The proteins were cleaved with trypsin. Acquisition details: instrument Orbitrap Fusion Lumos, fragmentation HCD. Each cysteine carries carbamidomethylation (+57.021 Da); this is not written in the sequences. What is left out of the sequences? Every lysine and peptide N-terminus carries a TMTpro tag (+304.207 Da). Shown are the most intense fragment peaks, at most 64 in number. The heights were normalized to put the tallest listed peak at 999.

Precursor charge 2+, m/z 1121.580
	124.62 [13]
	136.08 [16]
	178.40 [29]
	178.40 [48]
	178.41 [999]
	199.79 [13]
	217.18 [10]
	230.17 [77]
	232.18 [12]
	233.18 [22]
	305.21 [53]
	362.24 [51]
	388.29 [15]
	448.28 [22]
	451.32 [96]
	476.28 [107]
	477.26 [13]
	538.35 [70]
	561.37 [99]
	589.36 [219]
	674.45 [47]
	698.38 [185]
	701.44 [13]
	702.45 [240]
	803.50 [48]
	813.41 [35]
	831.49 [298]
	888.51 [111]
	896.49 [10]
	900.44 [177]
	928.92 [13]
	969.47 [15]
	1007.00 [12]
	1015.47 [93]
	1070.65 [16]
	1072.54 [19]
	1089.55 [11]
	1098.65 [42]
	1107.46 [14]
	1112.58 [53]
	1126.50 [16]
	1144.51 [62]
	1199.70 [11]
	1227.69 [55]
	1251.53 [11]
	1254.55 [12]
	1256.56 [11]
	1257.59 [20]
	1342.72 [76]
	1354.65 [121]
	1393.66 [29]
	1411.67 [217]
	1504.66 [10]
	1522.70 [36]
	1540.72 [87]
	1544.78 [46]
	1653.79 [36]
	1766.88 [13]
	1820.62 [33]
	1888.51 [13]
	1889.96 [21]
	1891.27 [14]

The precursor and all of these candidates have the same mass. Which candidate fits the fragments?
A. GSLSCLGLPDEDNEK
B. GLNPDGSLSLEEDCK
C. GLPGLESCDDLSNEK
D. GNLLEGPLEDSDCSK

D, peptide GNLLEGPLEDSDCSK.

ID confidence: 99%
Fragment annotation: {"451.32": "y1 +K", "538.35": "y2 +S", "698.38": "y3 +C", "813.41": "y4 +D", "900.44": "y5 +S", "1015.47": "y6 +D", "1144.51": "y7 +E", "1257.59": "y8 +L", "1354.65": "y9 +P", "1411.67": "y10 +G", "1540.72": "y11 +E", "1653.79": "y12 +L", "1766.88": "y13 +L", "362.24": "b1 +G", "476.28": "b2 +N", "589.36": "b3 +L", "702.45": "b4 +L", "831.49": "b5 +E", "888.51": "b6 +G", "1098.65": "b8 +PL", "1227.69": "b9 +E", "1342.72": "b10 +D", "1544.78": "b12 +SD", "1126.50": "y7-H2O", "1393.66": "y10-H2O", "1522.70": "y11-H2O", "448.28": "a2", "561.37": "a3", "674.45": "a4", "803.50": "a5", "1070.65": "a8", "1199.70": "a9", "1112.58": "p-H2O++", "305.21": "cleaved tag"}